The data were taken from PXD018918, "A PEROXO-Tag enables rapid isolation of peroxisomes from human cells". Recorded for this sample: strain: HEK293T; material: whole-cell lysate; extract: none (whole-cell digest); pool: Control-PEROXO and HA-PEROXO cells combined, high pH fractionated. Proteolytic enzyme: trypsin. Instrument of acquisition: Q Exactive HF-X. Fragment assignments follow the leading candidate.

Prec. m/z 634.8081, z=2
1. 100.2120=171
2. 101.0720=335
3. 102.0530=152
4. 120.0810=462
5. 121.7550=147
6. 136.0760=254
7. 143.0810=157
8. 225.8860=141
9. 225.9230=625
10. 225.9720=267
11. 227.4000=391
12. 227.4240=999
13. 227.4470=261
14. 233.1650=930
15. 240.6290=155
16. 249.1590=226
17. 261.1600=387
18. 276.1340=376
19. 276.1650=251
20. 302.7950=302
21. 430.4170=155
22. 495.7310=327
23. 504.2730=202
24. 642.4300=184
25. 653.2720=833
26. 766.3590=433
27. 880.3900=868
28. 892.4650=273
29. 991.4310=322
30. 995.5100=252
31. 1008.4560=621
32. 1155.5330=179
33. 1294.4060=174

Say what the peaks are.
276.1650 = y(2) | 504.2730 = y(4) | 653.2720 = y(5) | 766.3590 = y(6) | 880.3900 = y(7) | 1008.4560 = y(8) | 1155.5330 = y(9) | 261.1600 = b(2) | 991.4310 = y(8)-NH3 | 495.7310 = y(8)-H2O^2 | 233.1650 = a(2) | 276.1340 = internal FQ | 101.0720 = Imm-Q | 120.0810 = Imm-F

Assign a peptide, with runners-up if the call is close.
IFQNLC[Methylthio]DITR (99%)

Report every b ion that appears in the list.
b2.

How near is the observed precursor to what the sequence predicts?
The calculated m/z comes out at 634.8099, for an error of -2.9 ppm.

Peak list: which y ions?
y2, y4, y5, y6, y7, y8 and y9.

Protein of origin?
Fanconi anemia group I protein (FANCI, Q9NVI1), residues 870 to 879.